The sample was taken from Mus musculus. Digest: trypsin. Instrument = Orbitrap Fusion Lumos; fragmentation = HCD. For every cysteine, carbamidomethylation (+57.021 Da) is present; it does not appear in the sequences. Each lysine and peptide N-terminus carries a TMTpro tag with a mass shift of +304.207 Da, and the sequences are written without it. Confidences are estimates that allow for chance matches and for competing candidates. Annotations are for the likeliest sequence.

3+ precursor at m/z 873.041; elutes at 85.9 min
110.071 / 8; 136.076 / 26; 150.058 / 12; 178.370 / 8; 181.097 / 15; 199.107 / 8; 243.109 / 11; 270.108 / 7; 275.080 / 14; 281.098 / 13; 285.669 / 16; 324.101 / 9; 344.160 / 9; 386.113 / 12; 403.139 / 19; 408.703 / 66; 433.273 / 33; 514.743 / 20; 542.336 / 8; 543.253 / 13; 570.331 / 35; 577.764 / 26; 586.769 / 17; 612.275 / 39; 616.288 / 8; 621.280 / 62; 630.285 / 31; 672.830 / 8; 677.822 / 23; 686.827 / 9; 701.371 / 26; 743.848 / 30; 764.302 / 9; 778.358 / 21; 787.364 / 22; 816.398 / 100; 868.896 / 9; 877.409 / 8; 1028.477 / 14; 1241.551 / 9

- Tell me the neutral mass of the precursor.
  The expression (m/z − 1.00728) × 3 evaluates to 2616.101 Da.

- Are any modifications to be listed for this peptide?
  No, nothing to report.

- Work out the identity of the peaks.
  110.07  imm. H
136.08  imm. Y
150.06  y1+
181.10  internal-PT-H2O
199.11  internal-PT
243.11  internal-NQ
270.11  internal-PDG
275.08  internal-CN
281.10  y2+
285.67  b2++
324.10  internal-YC
403.14  internal-CNQ
408.70  b4++
433.27  b1+
514.74  b6++
542.34  a2+
543.25  b7++
570.33  b2+
577.76  b8-H2O++
586.77  b8++
621.28  b9-H2O++
630.29  b9++
677.82  b10-H2O++
686.83  b10++
701.37  b3+
743.85  b11++
764.30  internal-PTYCNQ
778.36  b12-H2O++
787.36  b12++
816.40  b4+
877.41  b14-H2O++
1028.48  b6+
1241.55  b9-H2O+

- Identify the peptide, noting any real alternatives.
  QHMDPDGSSINSPTYCNQMM [confident]

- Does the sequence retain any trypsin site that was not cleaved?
  It has none.

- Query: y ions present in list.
  y1 and y2.

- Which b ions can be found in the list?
  b1, b2, b3, b4, b6, b7, b8, b9, b10, b11 and b12.

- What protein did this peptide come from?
  Ribonuclease pancreatic (Rnase1, P00683), residues 36 to 55; the same sequence is also encoded elsewhere (other genes: 1).